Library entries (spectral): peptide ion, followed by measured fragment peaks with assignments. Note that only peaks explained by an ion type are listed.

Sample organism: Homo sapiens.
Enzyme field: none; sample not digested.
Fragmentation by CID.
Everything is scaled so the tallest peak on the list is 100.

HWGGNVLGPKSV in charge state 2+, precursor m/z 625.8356
283.175/8 (int. GPK)
296.152/15 (a2)
324.146/49 (b2)
430.268/12 (y4)
567.297/21 (b11++)
616.834/18 (prec-H2O++)
651.299/14 (b6)
764.387/32 (b7)
821.401/20 (b8)
927.530/100 (y10)
1113.602/28 (y11)
P(correct): 0.99

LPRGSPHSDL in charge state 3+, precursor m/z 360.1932
132.102/2 (y1)
256.156/2 (b5++)
322.501/4 (y9+++)
354.189/8 (prec-H2O+++)
373.210/5 (b7++)
416.730/3 (b8++)
434.722/2 (y8++)
465.236/5 (b9-H2O++)
474.239/68 (b9++)
483.244/100 (y9++)
P(correct): 0.99

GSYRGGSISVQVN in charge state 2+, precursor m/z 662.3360
232.126/8 (y2)
342.175/7 (y3-H2O)
343.162/3 (y3-NH3)
360.188/13 (y3)
414.233/9 (int. SVQV)
459.250/5 (y4)
464.223/4 (b4)
529.257/5 (y5-NH3)
537.772/10 (b11-H2O++)
538.267/8 (b11-NH3++)
546.288/14 (y5)
546.775/39 (b11++)
587.304/46 (b12-H2O++)
596.310/100 (b12++)
653.328/7 (prec-H2O++)
653.826/14 (prec-NH3++)
778.385/34 (b8)
865.425/9 (b9)
964.486/42 (b10)
1092.541/31 (b11)
1191.621/6 (b12)
P(correct): 0.99

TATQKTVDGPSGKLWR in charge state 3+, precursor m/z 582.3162
361.201/5 (y2)
422.245/5 (y7++)
450.756/100 (y8++)
474.281/5 (y3)
508.267/4 (y9++)
524.956/17 (y14+++)
548.633/4 (y15+++)
548.968/5 (y15+++ M+1)
557.802/3 (y10++)
576.314/14 (prec-H2O+++)
608.328/13 (y11++)
659.396/5 (y5)
672.381/16 (y12++)
727.889/8 (y13-NH3++)
728.393/8 (y13-NH3++ M+1)
736.405/8 (y13++)
736.909/10 (y13++ M+1)
746.429/5 (y6)
786.929/25 (y14++)
827.427/7 (b8-H2O)
845.437/27 (b8)
900.512/7 (y8)
P(correct): 0.99